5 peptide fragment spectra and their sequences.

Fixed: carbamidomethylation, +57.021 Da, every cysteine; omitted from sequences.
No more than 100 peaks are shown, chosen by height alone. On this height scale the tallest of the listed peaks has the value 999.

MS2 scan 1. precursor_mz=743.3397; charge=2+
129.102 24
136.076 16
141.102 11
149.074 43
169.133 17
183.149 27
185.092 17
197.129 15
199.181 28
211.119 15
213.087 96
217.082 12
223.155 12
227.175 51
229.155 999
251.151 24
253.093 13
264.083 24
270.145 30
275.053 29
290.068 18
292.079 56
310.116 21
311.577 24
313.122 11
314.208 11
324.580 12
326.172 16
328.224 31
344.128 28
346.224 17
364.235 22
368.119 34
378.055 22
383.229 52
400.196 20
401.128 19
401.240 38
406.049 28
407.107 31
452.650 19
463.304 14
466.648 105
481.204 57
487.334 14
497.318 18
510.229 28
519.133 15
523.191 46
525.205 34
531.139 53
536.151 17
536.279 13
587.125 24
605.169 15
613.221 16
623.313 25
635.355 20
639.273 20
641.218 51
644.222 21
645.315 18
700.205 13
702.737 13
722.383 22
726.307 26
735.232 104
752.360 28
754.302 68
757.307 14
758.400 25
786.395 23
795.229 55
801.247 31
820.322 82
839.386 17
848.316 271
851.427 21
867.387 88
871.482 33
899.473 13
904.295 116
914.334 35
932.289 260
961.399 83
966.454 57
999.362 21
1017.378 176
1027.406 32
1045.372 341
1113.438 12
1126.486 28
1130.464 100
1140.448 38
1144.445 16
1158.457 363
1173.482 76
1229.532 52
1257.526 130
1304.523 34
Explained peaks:
169.13 VP-CO internal
197.13 VP internal
199.18 LL-CO internal
217.08 ES internal
223.16 HL-CO internal
227.18 LL internal
229.16 y2
251.15 HL internal
253.09 DH internal
264.08 a2
292.08 b2
310.12 GDH internal
328.22 y3
364.24 HLL internal
407.11 b3
463.30 HLLV internal
466.65 b8++
523.19 b9++
536.15 b4
605.17 b5-H2O
795.23 b7
904.30 a8
932.29 b8
1017.38 a9
1045.37 b9
1130.46 a10
1140.45 b10-H2O
1158.46 b10
1229.53 a11
1257.53 b11
Candidates:
1) MCDESGDHLLVPL - 0.99
Chemical formula: C62H100N16O22S2 | Intensity explained: 57% | Source protein: Regulator of chromosome condensation (ran-3, Q18211)

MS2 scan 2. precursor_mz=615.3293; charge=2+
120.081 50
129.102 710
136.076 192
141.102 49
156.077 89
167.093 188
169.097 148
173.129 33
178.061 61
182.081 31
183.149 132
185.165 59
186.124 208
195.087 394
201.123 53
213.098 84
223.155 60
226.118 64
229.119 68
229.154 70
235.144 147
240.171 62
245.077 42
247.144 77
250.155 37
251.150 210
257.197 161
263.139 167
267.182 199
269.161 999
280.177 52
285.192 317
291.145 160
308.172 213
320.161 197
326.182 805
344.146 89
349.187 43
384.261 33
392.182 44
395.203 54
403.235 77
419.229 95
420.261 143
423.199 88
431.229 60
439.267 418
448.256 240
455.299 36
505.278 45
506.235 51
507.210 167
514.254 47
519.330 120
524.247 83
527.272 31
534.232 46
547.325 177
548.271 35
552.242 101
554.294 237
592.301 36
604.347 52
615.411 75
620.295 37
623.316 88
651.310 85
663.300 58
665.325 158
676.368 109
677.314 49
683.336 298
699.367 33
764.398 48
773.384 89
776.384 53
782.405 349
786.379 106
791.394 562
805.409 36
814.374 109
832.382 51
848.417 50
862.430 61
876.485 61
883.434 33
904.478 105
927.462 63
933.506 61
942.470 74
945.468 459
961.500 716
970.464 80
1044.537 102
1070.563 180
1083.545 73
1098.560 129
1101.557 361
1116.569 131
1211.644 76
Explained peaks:
136.08 imm(Y)
167.09 GH-CO internal
169.10 b2-NH3
186.12 b2
195.09 GH internal
201.12 VE-CO internal
229.12 VE internal
235.14 VY-CO internal
245.08 ED internal
251.15 y2-H2O
257.20 a3
263.14 VY internal
267.18 b3-H2O
269.16 y2
285.19 b3
308.17 y3-H2O
320.16 GVY internal
326.18 y3
344.15 VED internal
392.18 YVE internal
419.23 GVYV internal
420.26 a4
423.20 DIGH internal
431.23 b4-NH3
439.27 y4
448.26 b4
507.21 YVED internal
519.33 a5
547.33 b5
554.29 y5
665.33 y6-H2O
676.37 b6
683.34 y6
764.40 y7-H2O
773.38 b7-H2O
782.41 y7
791.39 b7
876.49 a8
904.48 b8
927.46 y8-H2O
933.51 a9
945.47 y8
961.50 b9
1044.54 y9
1070.56 a10
1083.55 y10-H2O
1098.56 b10
1101.56 y10
Candidates:
1) KGVYVEDIGHL - 0.99
Chemical formula: C56H88N14O17 | Intensity explained: 73% | Source protein: FACT complex subunit ssrp1-B (hmg-3, O01683)

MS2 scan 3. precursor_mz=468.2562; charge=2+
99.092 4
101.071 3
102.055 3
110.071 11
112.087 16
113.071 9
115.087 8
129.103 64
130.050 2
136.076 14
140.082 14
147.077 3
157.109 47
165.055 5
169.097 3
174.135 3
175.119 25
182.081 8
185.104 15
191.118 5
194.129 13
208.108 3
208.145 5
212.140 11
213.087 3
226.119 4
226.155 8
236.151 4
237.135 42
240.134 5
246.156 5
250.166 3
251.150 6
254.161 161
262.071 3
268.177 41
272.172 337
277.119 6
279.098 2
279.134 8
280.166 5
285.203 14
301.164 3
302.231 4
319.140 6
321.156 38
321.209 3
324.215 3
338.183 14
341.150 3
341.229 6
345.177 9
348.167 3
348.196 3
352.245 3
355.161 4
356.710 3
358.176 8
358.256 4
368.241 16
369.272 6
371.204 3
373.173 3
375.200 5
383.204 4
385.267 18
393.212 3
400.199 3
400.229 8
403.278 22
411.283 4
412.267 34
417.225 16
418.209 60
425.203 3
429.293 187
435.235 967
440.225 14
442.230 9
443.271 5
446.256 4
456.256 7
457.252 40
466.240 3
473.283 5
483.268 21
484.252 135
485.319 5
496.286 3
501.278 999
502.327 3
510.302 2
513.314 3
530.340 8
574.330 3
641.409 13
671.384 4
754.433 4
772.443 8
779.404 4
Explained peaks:
112.09 imm(R-NH3)
136.08 imm(Y)
182.08 y1
213.09 DP internal
254.16 PR internal
268.18 b2-NH3
285.20 b2
321.16 y2-NH3
338.18 y2
345.18 KTD internal
358.26 a3
368.24 b3-H2O
417.23 y3-H2O
418.21 y3-NH3
435.24 y3
442.23 KTDP internal
473.28 a4
483.27 b4-H2O
484.25 b4-NH3
501.28 b4
754.43 b6
779.40 y6
Candidates:
1) RKTDPRY - 0.98
Chemical formula: C40H66N14O12 | Intensity explained: 69% | Source protein: Probable citrate synthase, mitochondrial (cts-1, P34575)

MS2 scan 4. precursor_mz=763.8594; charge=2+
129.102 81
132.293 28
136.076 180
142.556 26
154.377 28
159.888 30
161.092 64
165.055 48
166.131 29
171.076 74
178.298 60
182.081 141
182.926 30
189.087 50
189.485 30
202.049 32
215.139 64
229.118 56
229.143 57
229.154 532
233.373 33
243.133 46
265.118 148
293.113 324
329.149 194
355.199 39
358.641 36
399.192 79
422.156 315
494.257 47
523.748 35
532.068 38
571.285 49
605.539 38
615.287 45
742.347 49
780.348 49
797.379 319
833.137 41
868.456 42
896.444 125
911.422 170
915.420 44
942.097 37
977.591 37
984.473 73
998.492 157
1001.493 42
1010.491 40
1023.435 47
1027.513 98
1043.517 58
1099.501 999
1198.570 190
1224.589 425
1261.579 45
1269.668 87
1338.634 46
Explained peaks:
136.08 imm(Y)
161.09 a2
171.08 b2-H2O
182.08 y1
189.09 b2
215.14 LE-CO internal
243.13 LE internal
329.15 y2
742.35 b7
984.47 b9
998.49 y8
1099.50 b10
1198.57 b11
1224.59 y10
1338.63 y11
Candidates:
1) STNPEGRLEDVFY - 0.99
Chemical formula: C67H99N17O24 | Intensity explained: 43% | Source protein: Sugar phosphate transporter domain-containing protein (C29H12.2, Q18315)

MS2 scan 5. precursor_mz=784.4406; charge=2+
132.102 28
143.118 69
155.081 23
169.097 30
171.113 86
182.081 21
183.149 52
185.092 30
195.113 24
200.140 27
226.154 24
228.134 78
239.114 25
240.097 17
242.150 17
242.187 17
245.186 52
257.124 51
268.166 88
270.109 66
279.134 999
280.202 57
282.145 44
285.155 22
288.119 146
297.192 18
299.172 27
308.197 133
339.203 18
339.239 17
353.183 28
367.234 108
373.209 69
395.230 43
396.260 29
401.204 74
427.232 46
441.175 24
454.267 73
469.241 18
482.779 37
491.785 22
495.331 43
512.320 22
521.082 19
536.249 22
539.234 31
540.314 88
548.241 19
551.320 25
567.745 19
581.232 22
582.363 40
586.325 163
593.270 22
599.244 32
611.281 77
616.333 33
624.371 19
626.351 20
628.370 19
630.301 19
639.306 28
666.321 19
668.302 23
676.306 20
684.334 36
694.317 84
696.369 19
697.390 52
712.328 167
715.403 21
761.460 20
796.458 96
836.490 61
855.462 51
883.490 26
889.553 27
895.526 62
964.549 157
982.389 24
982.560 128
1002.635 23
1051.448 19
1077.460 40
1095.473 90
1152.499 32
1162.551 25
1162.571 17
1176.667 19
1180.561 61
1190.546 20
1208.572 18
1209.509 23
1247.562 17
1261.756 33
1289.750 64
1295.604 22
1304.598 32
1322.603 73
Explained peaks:
143.12 AV-CO internal
155.08 b2-H2O
169.10 PA internal
171.11 AV internal
182.08 y1
185.09 SP internal
195.11 PP internal
226.15 KP internal
242.19 LK internal
268.17 PAV internal
270.11 b3-H2O
279.13 y2
282.15 SPP internal
288.12 b3
297.19 KPA internal
308.20 PPI internal
339.24 LKP internal
367.23 PAVV internal
373.21 a4
395.23 SPPI internal
396.26 KPAV internal
401.20 b4
454.27 DLKP internal
482.78 b10-H2O++
491.79 b10++
540.31 b11++
551.32 PAVVSP internal
586.33 y5
626.35 b6
697.39 b7
796.46 b8
895.53 b9
964.55 b10-H2O
982.56 b10
1176.67 b12
1261.76 a13
1289.75 b13
Candidates:
1) ATDLKPAVVSPPIPY - 0.99
Chemical formula: C74H118N16O21 | Intensity explained: 59% | Source protein: Pyruvate carboxylase 1 (pyc-1, O17732)

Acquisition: The sample was obtained from Caenorhabditis elegans. Meiotic nuclei isolated from young adults; anti-HA immunoprecipitation of SYP-4::HA, SDS-PAGE, in-gel trypsin or chymotrypsin digestion; nanoLC C18 (HSS T3) coupled to Orbitrap Fusion Lumos, positive mode, data-dependent MS/MS; Mascot search with phospho (STY). The enzyme used for digestion was chymotrypsin.